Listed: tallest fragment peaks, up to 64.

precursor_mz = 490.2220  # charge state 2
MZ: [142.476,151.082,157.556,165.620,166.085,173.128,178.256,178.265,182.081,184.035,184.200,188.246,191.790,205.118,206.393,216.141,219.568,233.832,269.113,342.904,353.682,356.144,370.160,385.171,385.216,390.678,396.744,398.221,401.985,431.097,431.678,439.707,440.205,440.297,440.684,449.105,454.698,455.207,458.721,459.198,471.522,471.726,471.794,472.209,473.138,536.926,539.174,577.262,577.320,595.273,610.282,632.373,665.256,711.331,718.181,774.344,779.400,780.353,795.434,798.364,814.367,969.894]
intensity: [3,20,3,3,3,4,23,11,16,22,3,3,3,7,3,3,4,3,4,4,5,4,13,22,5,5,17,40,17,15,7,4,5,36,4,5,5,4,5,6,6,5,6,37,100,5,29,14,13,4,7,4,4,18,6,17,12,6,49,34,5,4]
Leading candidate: APTDPQTSY
Conf.: high, 99%
PTMs: none; Molecular formula: C42H62N10O17; Monoisotopic mass: 978.4294 Da; Explained intensity: 18%; Bond coverage: 4 of 8; From protein: Paternally-expressed gene 3 protein (PEG3, Q9GZU2); Residues: 1011-1019
Fragment annotation: 182.081 [y(1)], 269.113 [y(2)], 370.160 [y(3)], 595.273 [y(5)], 385.171 [b(4)], 610.282 [b(6)], 711.331 [b(7)], 798.364 [b(8)], 577.262 [y(5)-H2O], 780.353 [b(8)-H2O]

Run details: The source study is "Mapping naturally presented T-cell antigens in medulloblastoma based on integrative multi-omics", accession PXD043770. Origin (species): Homo sapiens. Sample conditions: material: brain tumor tissue; clinical group: medulloblastoma; extract: HLA class I immunoprecipitation (W6/32). Peptides analyzed as is, no protease digest. Instrument: Orbitrap Fusion Lumos; fragmentation: CID.